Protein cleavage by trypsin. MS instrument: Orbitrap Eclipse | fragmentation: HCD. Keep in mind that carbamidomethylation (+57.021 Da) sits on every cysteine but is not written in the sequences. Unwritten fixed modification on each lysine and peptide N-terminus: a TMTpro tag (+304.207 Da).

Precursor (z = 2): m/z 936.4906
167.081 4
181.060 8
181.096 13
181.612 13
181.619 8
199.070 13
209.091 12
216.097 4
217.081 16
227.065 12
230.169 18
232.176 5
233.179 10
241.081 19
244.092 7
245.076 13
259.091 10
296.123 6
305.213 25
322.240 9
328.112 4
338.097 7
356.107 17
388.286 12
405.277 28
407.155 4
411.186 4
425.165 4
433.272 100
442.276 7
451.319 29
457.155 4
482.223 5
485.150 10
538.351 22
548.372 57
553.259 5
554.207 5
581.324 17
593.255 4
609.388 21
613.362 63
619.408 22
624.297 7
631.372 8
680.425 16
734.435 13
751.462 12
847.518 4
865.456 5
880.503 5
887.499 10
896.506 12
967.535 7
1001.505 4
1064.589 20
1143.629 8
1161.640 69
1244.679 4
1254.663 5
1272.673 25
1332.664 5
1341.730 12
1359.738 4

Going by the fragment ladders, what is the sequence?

Precursor m/z = 936.4906, charge = 2+, neutral mass = 1870.967 Da.

Series: y; read from: C-terminus; start: water plus a proton (19.018):
y1 451.319: +432.301 = K(+304.21)
y2 538.351: +87.032 = S
y3 609.388: +71.037 = A
y4 680.425: +71.037 = A
y5 751.462: +71.037 = A
y6 880.503: +129.041 = E
y7 967.535: +87.032 = S
y8 1064.589: +97.054 = P
y9 1161.640: +97.051 = P
Remaining mass between the last y ion and MH+: 710.33 = an unread stretch

That gives [gap 710.33]PPSEAAASK; these steps do not settle the rest.

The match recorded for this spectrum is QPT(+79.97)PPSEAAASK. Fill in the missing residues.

(+304.21)-QPT(+79.97) accounts for the 710.33 gap (calc. 710.332).
Its calculated mass is 1870.969 Da, and the precursor gives 1870.967.

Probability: 99%
Matched peaks: 451.319 (y_1), 538.351 (y_2), 609.388 (y_3), 680.425 (y_4), 751.462 (y_5), 880.503 (y_6), 967.535 (y_7), 1064.589 (y_8), 1161.640 (y_9), 581.324 (y_9++), 433.272 (b_1), 734.435 (y_5-NH3), 1143.629 (y_9-H2O), 1244.679 (y_10-H3PO4), 1341.730 (y_11-H3PO4), 613.362 (b_3-H3PO4), 405.277 (a_1), 887.499 (precursor-H3PO4++), 199.070 (internal SE-H2O), 217.081 (internal SE), 411.186 (internal PPSE), 482.223 (internal PPSEA), 553.259 (internal PPSEAA), 305.213 (tag ion)